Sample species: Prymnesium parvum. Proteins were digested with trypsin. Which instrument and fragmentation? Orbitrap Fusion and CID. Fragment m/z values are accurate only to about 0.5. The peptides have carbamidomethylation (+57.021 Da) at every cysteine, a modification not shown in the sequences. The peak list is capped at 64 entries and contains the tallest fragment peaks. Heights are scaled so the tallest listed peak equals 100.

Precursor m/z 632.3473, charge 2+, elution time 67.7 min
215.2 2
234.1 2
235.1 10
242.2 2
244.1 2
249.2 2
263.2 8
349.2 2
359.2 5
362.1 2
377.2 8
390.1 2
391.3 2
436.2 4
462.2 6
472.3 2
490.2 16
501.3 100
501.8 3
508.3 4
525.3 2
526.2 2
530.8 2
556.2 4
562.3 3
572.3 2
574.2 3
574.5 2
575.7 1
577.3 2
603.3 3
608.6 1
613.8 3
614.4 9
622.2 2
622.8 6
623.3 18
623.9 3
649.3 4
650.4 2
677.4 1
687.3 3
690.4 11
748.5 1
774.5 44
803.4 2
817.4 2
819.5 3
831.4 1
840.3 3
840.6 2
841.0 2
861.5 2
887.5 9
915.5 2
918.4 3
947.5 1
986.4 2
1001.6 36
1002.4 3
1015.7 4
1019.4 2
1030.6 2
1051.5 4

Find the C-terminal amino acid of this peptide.
It is lysine (K).

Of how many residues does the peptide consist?
Length: 11 residues.

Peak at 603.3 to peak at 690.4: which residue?
The observed gap, 87.1, agrees with the residue mass of serine (S), 87.0.

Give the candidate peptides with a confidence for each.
{"YVPTISQLQSK": "fairly confident, 95%"}

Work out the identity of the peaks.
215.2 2 ?
234.1 2 ?
235.1 10 a2
242.2 2 ?
244.1 2 ?
249.2 2 ?
263.2 8 b2
349.2 2 ?
359.2 5 ?
362.1 2 y3
377.2 8 ?
390.1 2 ?
391.3 2 ?
436.2 4 ?
462.2 6 ?
472.3 2 ?
490.2 16 ?
501.3 100 y9^2+
501.8 3 ?
508.3 4 ?
525.3 2 ?
526.2 2 ?
530.8 2 ?
556.2 4 b5-18
562.3 3 ?
572.3 2 ?
574.2 3 b5
574.5 2 ?
575.7 1 ?
577.3 2 ?
603.3 3 y5
608.6 1 ?
613.8 3 ?
614.4 9 ?
622.2 2 ?
622.8 6 ?
623.3 18 parent-18^2+
623.9 3 ?
649.3 4 ?
650.4 2 ?
677.4 1 ?
687.3 3 ?
690.4 11 y6
748.5 1 ?
774.5 44 ?
803.4 2 ?
817.4 2 ?
819.5 3 ?
831.4 1 ?
840.3 3 ?
840.6 2 ?
841.0 2 ?
861.5 2 ?
887.5 9 y8-17
915.5 2 ?
918.4 3 ?
947.5 1 ?
986.4 2 ?
1001.6 36 y9
1002.4 3 ?
1015.7 4 ?
1019.4 2 ?
1030.6 2 ?
1051.5 4 ?